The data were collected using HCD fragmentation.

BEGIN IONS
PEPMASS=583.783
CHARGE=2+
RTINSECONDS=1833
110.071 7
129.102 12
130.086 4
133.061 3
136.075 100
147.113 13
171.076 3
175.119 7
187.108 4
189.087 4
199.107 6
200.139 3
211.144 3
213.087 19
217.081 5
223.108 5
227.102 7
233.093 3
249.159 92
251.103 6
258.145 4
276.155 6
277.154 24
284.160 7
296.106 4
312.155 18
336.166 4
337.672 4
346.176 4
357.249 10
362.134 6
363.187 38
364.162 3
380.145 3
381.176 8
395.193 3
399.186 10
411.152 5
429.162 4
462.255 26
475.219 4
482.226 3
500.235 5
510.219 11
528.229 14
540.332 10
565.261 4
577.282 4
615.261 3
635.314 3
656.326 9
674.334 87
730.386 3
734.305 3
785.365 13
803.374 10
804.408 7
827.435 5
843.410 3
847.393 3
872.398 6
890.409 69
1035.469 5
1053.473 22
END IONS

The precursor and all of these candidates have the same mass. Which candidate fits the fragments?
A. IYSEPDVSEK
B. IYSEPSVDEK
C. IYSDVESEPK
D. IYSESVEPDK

Chosen: A (IYSEPDVSEK). Matched b and y ion counts: 11 for A, 9 for B, 5 for C and 7 for D.

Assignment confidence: 0.99
Explained peaks:
y1-H2O	129.102
y1-NH3	130.086
immonium Y	136.075
y1	147.113
int VS	187.108
int SE-CO	189.087
int EP-CO	199.107
int PD	213.087
int SE	217.081
int YS-CO	223.108
int EP	227.102
int YS-H2O	233.093
a2	249.159
int YS	251.103
y2-H2O	258.145
y2	276.155
b2	277.154
int PDV	312.155
y6 2+	337.672
b3-H2O	346.176
int YSE-H2O	362.134
y3	363.187
int YSE	380.145
int PDVS	399.186
int SEPD	429.162
y4	462.255
b4-H2O	475.219
int PDVSE	528.229
y5	577.282
y6-H2O	656.326
y6	674.334
y7-H2O	785.365
y7	803.374
y8-H2O	872.398
y8	890.409
y9-H2O	1035.469
y9	1053.473